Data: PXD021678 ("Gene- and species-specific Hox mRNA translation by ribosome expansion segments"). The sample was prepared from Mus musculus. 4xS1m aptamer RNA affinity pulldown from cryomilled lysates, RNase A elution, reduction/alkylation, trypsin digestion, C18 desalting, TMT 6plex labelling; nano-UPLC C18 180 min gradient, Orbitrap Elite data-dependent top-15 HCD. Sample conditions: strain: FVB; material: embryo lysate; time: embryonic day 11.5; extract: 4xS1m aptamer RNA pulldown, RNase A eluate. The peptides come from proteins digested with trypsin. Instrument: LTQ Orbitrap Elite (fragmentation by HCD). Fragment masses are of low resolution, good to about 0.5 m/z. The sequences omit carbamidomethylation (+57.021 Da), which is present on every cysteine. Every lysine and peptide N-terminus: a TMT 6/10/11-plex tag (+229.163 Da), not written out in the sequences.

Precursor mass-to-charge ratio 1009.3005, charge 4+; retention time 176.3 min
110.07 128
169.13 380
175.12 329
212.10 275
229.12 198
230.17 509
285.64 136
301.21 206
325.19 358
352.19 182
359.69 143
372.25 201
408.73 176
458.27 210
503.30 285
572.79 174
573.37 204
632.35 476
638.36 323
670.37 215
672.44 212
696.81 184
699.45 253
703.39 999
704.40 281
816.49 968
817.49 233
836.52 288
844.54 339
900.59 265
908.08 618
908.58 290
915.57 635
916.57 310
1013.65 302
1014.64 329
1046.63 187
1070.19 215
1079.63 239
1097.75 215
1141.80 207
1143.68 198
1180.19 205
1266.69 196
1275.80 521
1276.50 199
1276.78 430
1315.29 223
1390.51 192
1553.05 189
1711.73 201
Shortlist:
1. AAMEALVVEVSKQPNIISQLDPVNEHM[Oxidation]LNTIR - very likely
Mods: oxidation on M27; Elemental formula: C170[13C]8H299N45[15N]2O54S2; Precursor error: -0.4 ppm; Intensity explained: 51%; Cleavages seen: 12 of 31; Protein match: ATP-dependent RNA helicase A (Dhx9, O70133); Taxon: Mus musculus; Observed mass: 4033.173 Da; Residues whose order the peaks leave open: M3-E4, E9-Q13, P14-N15, I17-E25, H26-I31
Ion assignments:
- 110.07: immonium H
- 175.12: y1
- 301.21: b1
- 352.19: b5^2
- 372.25: b2
- 408.73: b6^2
- 458.27: b7^2
- 503.30: y4 or b3
- 632.35: b4
- 670.37: y11^2 or y17^3
- 703.39: b5
- 704.40: b5 isotope
- 816.49: b6
- 817.49: b6 isotope
- 900.59: y7
- 908.08: b13^2
- 915.57: b7
- 916.57: b7 isotope
- 1013.65: b15^2
- 1014.64: b8
- 1070.19: b16^2
- 1143.68: b9 or y9